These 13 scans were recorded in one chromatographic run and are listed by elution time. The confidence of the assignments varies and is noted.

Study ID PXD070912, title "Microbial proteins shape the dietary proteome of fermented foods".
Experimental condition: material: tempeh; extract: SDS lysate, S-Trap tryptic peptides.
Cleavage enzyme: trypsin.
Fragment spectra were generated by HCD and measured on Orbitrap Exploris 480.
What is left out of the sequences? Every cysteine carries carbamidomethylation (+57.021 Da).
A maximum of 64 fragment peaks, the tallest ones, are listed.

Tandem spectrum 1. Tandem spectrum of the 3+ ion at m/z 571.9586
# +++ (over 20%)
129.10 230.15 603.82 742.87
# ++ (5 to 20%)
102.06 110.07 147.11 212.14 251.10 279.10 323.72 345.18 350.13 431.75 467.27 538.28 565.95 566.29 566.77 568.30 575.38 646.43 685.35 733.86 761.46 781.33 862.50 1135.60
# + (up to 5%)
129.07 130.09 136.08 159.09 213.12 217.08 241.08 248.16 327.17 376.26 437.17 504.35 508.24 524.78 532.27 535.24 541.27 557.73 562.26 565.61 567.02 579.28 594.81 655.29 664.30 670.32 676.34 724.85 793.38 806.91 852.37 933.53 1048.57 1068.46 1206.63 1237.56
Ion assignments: 129.10 is y1-18, 130.09 is y1-17, 136.08 is imm Y, 147.11 is y1, 212.14 is b2-18, 213.12 is b2-17, 217.08 is int. TD, 230.15 is b2, 248.16 is y2, 251.10 is int. DY-28, 279.10 is int. DY, 323.72 is y6^2+, 327.17 is b3-18, 345.18 is b3, 350.13 is int. DYA, 376.26 is y3, 431.75 is y8^2+, 437.17 is int. DYAS, 467.27 is y9^2+, 504.35 is y4, 508.24 is b4, 524.78 is y10^2+, 538.28 is y15^3+, 565.95 is precursor-18^3+, 566.29 is precursor-17^3+, 568.30 is y11^2+, 575.38 is y5, 579.28 is b5, 594.81 is y12-18^2+, 603.82 is y12^2+, 646.43 is y6, 676.34 is y13-18^2+, 685.35 is y13^2+, 724.85 is b14-18^2+, 733.86 is b14^2+, 742.87 is y14^2+, 761.46 is y7, 781.33 is b7, 806.91 is y15^2+, 852.37 is b8, 862.50 is y8, 933.53 is y9, 1048.57 is y10, 1068.46 is b10, 1135.60 is y11, 1206.63 is y12
Best match: TKDYASDATDAAKKTK - near certain, 99%
Modified residues: none
Calculated monoisotopic mass: 1712.8581 Da
Share of listed intensity explained: 87%
Bond coverage: 15 of 15
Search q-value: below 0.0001

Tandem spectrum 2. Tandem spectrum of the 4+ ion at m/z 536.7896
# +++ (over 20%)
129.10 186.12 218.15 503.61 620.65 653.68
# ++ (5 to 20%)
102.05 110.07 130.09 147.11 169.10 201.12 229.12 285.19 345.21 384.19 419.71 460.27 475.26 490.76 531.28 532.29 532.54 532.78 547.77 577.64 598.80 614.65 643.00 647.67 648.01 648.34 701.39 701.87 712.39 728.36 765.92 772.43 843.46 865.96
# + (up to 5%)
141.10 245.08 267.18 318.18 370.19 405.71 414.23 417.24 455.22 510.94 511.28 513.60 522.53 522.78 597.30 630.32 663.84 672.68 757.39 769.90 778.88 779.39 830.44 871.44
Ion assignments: 102.05 is imm E, 129.10 is y1-18, 130.09 is y1-17, 147.11 is y1, 169.10 is b2-17, 186.12 is b2, 201.12 is y2-17, 218.15 is y2, 229.12 is int. VE, 267.18 is b3-18, 285.19 is b3, 345.21 is y6^2+, 414.23 is b4, 460.27 is y4, 522.53 is y18^4+, 522.78 is y18^4+ iso1, 532.29 is precursor-18^4+, 532.54 is precursor-17^4+, 532.78 is precursor-17^4+ iso1, 577.64 is y15^3+, 620.65 is y16^3+, 643.00 is b17^3+, 653.68 is y17^3+, 663.84 is b12^2+, 701.87 is y12^2+, 728.36 is b13^2+, 765.92 is y13^2+, 778.88 is b14^2+, 779.39 is b14^2+ iso1, 830.44 is y14^2+, 865.96 is y15^2+
Best match: GKVEAEKARPMEETKLEAK - near certain, 99%
Modified residues: none
Calculated monoisotopic mass: 2143.1307 Da
Share of listed intensity explained: 67%
Bond coverage: 13 of 18
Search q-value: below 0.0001

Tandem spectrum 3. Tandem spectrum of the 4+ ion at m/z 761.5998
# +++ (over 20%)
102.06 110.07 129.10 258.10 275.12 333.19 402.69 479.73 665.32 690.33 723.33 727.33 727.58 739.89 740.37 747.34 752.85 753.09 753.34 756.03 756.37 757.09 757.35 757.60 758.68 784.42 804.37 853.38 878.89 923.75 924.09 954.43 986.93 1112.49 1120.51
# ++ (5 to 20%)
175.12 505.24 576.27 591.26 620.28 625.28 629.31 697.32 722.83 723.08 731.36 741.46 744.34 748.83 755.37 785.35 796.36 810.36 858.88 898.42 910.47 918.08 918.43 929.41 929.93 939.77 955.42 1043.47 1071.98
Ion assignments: 110.07 is imm H, 175.12 is y1, 275.12 is b2, 333.19 is y3, 402.69 is b8^2+, 479.73 is b10^2+, 505.24 is y5, 576.27 is y6, 591.26 is b6, 625.28 is y13^2+, 690.33 is b7, 697.32 is b20^3+, 727.33 is y29^4+, 727.58 is y29^4+ iso1, 744.34 is y15-18^2+, 747.34 is y22^3+, 753.34 is y15^2+, 757.09 is precursor-18^4+, 757.35 is precursor-17^4+, 757.60 is precursor-17^4+ iso1, 785.35 is y23^3+, 796.36 is y8, 804.37 is b8, 810.36 is y16^2+, 853.38 is y9, 878.89 is y17^2+, 923.75 is y28^3+, 924.09 is y28^3+ iso1, 929.41 is y18^2+, 954.43 is y10, 986.93 is y19^2+, 1043.47 is y20^2+, 1071.98 is y21^2+, 1112.49 is y12, 1120.51 is y22^2+
Best match: HHGTTGVNPGIDTHNQQHGTTGGYAGDTGR - near certain, 99%
Modified residues: none
Calculated monoisotopic mass: 3042.3677 Da
Share of listed intensity explained: 64%
Bond coverage: 21 of 29
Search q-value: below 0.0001

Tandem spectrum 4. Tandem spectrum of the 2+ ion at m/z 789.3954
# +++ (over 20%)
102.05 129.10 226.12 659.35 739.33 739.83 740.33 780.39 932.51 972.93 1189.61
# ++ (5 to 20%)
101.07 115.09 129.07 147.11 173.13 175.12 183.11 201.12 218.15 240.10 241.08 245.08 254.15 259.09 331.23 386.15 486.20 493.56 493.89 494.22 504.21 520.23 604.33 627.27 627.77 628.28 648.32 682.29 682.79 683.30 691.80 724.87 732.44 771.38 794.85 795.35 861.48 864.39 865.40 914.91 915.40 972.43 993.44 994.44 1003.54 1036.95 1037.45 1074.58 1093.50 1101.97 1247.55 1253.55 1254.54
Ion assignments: 102.05 is a1, 129.10 is y1-18, 147.11 is y1, 201.12 is y2-17, 218.15 is y2, 331.23 is y3, 486.20 is b4-18, 504.21 is b4, 604.33 is y6, 628.28 is b6-18, 659.35 is y13^2+, 724.87 is y14^2+, 780.39 is precursor-18^2+, 932.51 is y9, 1003.54 is y10, 1074.58 is y11, 1189.61 is y12, 1247.55 is b12
Best match: EMKDAAAEKASDIAK - near certain, 99%
Modified residues: none
Calculated monoisotopic mass: 1576.7767 Da
Share of listed intensity explained: 41%
Bond coverage: 10 of 14
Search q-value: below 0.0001

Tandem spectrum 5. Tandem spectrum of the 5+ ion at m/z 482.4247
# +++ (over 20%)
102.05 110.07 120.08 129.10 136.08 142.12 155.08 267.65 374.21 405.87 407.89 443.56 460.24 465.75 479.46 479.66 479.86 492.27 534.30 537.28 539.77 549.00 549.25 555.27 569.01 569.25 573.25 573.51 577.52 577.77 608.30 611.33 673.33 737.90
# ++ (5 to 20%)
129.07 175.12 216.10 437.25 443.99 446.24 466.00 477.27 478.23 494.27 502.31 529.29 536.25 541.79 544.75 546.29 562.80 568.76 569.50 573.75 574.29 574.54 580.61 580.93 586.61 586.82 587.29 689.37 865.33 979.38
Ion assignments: 102.05 is imm E, 110.07 is imm H, 120.08 is imm F, 136.08 is imm Y, 175.12 is y1, 216.10 is b2, 374.21 is y3, 405.87 is y10^3+, 443.56 is y11^3+, 502.31 is y4, 539.77 is y9^2+, 555.27 is y14^3+, 608.30 is y10^2+
Best match: TNERDEGYDLHDEANFKQAR - very likely, 90%
Modified residues: none
Calculated monoisotopic mass: 2407.0789 Da
Share of listed intensity explained: 23%
Bond coverage: 8 of 19
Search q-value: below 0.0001

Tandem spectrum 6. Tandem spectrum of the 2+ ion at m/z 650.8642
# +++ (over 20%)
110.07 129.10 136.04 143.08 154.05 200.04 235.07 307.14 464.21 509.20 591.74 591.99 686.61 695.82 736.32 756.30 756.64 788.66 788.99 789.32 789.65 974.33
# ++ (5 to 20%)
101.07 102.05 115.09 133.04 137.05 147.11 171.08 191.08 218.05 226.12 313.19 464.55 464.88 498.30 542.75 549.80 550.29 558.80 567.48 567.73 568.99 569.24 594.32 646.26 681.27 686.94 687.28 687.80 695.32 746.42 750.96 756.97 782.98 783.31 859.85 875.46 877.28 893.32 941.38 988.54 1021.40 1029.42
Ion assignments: 101.07 is imm Q, 102.05 is imm E, 313.19 is b3, 549.80 is y9-18^2+, 550.29 is y9-17^2+, 558.80 is y9^2+, 594.32 is y10^2+, 746.42 is y6, 875.46 is y7, 988.54 is y8
Best match: LAQIENKLSER - very likely, 90%
Modified residues: none
Calculated monoisotopic mass: 1299.7147 Da
Share of listed intensity explained: 9%
Bond coverage: 5 of 10
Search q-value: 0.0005

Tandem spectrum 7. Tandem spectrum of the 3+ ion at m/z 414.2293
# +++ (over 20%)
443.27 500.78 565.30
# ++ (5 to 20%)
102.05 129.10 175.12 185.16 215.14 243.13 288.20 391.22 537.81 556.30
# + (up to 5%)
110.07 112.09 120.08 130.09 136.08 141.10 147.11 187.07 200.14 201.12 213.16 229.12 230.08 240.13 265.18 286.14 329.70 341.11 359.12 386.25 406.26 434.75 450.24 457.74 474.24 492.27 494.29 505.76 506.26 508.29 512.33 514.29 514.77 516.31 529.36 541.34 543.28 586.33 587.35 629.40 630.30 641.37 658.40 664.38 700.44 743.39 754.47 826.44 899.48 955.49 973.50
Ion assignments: 102.05 is imm E, 110.07 is imm H, 129.10 is y1-18, 130.09 is y1-17, 147.11 is y1, 185.16 is a2, 213.16 is b2, 450.24 is y8^2+, 505.76 is y9-18^2+, 506.26 is y9-17^2+, 514.77 is y9^2+, 543.28 is y4, 630.30 is y5, 743.39 is y6, 899.48 is y8
Best match: IVEGVLSHQMK - very likely, 90%
Modified residues: none
Calculated monoisotopic mass: 1239.6645 Da
Share of listed intensity explained: 15%
Bond coverage: 6 of 10
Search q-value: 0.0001

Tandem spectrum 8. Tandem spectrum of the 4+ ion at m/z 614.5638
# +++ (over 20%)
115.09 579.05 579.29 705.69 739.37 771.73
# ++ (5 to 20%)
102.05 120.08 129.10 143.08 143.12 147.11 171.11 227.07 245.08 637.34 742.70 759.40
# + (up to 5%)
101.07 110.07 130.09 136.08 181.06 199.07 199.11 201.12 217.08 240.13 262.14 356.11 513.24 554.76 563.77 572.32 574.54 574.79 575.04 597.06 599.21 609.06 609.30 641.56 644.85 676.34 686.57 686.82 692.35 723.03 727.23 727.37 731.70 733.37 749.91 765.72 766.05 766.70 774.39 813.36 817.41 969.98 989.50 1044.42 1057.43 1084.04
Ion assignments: 101.07 is imm Q, 102.05 is imm E, 115.09 is a2, 129.10 is y1-18, 130.09 is y1-17, 143.08 is b2, 147.11 is y1, 240.13 is b3, 262.14 is y2, 579.05 is y20^4+, 579.29 is y20^4+ iso1, 644.85 is y11^2+, 705.69 is y18^3+, 739.37 is y19^3+, 749.91 is y13^2+, 771.73 is y20^3+, 989.50 is y8
Best match: AAPTGNERCPLTVVQSRNELDK - very likely, 90%
Modified residues: only the fixed ones
Calculated monoisotopic mass: 2454.2285 Da
Share of listed intensity explained: 69%
Bond coverage: 8 of 21
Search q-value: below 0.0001

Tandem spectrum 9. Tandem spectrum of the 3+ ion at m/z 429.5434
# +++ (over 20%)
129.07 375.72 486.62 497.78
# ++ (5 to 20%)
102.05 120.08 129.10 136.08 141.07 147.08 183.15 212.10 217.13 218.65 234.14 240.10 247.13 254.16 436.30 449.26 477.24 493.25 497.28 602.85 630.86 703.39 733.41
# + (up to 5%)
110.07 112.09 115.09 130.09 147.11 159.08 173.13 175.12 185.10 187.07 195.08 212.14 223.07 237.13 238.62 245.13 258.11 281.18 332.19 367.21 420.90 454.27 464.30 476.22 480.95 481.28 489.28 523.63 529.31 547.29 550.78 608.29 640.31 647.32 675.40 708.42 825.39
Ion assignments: 120.08 is imm F, 129.10 is y1-18, 130.09 is y1-17, 136.08 is imm Y, 147.11 is y1, 159.08 is a2, 187.07 is b2, 234.14 is y2, 477.24 is y4, 550.78 is y9^2+, 608.29 is y10^2+, 640.31 is y5, 647.32 is b6, 825.39 is y7
Best match: ADFKNAYGWSK - very likely, 90%
Modified residues: none
Calculated monoisotopic mass: 1285.6091 Da
Share of listed intensity explained: 14%
Bond coverage: 7 of 10
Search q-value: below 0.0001

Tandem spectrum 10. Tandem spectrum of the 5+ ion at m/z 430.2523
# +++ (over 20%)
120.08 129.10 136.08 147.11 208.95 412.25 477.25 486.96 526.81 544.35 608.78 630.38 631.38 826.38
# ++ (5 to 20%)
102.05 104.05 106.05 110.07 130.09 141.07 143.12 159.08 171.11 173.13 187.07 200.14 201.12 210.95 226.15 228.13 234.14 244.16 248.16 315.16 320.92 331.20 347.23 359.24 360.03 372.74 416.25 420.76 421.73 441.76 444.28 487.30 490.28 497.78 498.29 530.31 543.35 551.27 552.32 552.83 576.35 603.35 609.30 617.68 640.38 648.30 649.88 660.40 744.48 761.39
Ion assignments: 110.07 is imm H, 120.08 is imm F, 129.10 is y1-18, 130.09 is y1-17, 147.11 is y1, 248.16 is y2, 347.23 is y3, 441.76 is y8^2+, 526.81 is y10^2+, 576.35 is y11^2+, 617.68 is y18^3+, 640.38 is y6, 649.88 is y12^2+
Best match: APKPPSTGLFVGLNKGHVVTK - very likely, 90%
Modified residues: none
Calculated monoisotopic mass: 2146.2263 Da
Share of listed intensity explained: 27%
Bond coverage: 9 of 20
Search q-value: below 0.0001

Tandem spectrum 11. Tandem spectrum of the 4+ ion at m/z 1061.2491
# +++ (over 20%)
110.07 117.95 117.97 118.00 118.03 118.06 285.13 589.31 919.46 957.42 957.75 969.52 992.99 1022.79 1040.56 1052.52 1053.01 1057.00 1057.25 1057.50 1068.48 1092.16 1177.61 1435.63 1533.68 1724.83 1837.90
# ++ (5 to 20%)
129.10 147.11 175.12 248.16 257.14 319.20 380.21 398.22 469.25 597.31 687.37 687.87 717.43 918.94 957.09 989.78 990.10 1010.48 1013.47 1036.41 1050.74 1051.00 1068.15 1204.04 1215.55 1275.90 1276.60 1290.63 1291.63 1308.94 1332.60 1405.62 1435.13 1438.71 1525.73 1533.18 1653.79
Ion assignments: 110.07 is imm H, 129.10 is y1-18, 147.11 is y1, 248.16 is y2, 319.20 is y3, 589.31 is y11^2+, 687.37 is y13^2+, 687.87 is y13^2+ iso1, 957.09 is b24^3+, 957.42 is b24^3+ iso1, 969.52 is y9, 1040.56 is y10, 1057.00 is precursor-17^4+, 1057.25 is precursor-17^4+ iso1, 1057.50 is precursor-17^4+ iso2, 1068.15 is b27^3+, 1068.48 is b27^3+ iso1, 1177.61 is y11, 1435.13 is b24^2+, 1435.63 is b24^2+ iso1, 1533.18 is b26^2+, 1533.68 is b26^2+ iso1
Best match: HYDDQGRKVDEYGNVERQTDEYGNPVHATSVTYVATK - toss-up, 60%
Probable second peptide in the scan: HFLAQSFNTNEDTAEKLR (2+, m/z 1061.02): 175.12 is y1, 285.13 is b2, 398.22 is b3, 469.25 is b4, 597.31 is b5, 717.43 is y6, 1290.63 is y11

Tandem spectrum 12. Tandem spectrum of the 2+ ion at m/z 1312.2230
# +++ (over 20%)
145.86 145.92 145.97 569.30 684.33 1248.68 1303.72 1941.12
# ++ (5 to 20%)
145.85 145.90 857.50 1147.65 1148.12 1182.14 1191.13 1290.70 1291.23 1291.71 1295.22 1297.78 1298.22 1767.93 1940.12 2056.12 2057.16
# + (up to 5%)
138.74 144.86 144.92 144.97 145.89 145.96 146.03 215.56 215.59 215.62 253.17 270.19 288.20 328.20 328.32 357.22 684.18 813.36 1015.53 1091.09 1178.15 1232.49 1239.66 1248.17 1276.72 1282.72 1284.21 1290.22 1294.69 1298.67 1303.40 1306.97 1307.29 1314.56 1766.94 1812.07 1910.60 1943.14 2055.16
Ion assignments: 253.17 is b2-17, 270.19 is b2, 357.22 is b3, 569.30 is b5, 684.33 is b6, 813.36 is b7, 857.50 is y9, 1182.14 is b22-17^2+, 1303.72 is precursor-17^2+, 1766.94 is b15, 1940.12 is y18, 2055.16 is y19
Best match: LRSPDDERKQIVTVEGGLSVISPK - very likely, 90%
Modified residues: none
Calculated monoisotopic mass: 2622.4341 Da
Share of listed intensity explained: 34%
Bond coverage: 6 of 23
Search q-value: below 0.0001

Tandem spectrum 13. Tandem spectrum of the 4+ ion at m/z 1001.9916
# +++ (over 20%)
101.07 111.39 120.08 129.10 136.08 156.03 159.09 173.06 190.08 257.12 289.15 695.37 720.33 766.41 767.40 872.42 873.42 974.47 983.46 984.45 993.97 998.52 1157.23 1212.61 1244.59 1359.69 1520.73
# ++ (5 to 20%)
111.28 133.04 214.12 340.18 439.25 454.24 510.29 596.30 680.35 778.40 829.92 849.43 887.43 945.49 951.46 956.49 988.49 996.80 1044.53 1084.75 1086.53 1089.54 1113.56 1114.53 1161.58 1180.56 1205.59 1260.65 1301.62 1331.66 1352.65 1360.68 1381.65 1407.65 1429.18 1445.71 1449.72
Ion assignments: 101.07 is a2, 120.08 is imm F, 133.04 is imm C(cam), 136.08 is imm Y, 173.06 is y2-17, 190.08 is y2, 257.12 is b3, 289.15 is y3, 340.18 is int. PIE, 439.25 is int. PIEV, 510.29 is int. PIEVA, 596.30 is b6, 695.37 is b7, 766.41 is b8, 951.46 is y10, 1113.56 is b11, 1212.61 is b12, 1331.66 is y14-17, 1359.69 is b13, 1449.72 is y15
Best match: AGQPIEVAPSYVFLACNQCSSYITGQVLHPNGGTVVNG - very likely, 90%
Modified residues: only the fixed ones
Calculated monoisotopic mass: 4003.9197 Da
Share of listed intensity explained: 37%
Bond coverage: 11 of 37
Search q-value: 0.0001